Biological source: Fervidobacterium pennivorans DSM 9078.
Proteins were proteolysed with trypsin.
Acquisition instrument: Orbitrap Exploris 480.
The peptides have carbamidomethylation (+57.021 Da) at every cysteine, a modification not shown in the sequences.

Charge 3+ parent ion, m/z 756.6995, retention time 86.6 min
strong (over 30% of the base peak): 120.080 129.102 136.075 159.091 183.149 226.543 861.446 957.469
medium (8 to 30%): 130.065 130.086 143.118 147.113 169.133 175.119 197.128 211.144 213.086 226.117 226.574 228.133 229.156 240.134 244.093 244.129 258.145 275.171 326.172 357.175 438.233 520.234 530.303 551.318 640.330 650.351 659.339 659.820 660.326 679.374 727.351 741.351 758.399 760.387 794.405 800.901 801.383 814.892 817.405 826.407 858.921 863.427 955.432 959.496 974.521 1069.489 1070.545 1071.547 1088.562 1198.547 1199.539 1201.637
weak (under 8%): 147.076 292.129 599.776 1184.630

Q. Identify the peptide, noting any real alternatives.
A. DKPDIAWENELYDQLYQK
Certainty: 99%
Next best: none

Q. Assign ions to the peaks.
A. 129.102 [y1-H2O], 130.086 [y1-NH3], 136.075 [imm. Y], 147.113 [y1], 159.091 [imm. W], 226.117 [b2-H2O], 244.129 [b2], 258.145 [y2-NH3], 275.171 [y2], 326.172 [int. PDI], 357.175 [int. NEL], 438.233 [y3], 551.318 [y4], 599.776 [b10 2+], 640.330 [b6], 679.374 [y5], 794.405 [y6], 814.892 [y12 2+], 826.407 [b7], 957.469 [y7], 1069.489 [b9], 1070.545 [y8], 1071.547 [y8 isotope], 1198.547 [b10]

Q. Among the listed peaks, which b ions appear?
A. b2, b6, b7, b9 and b10.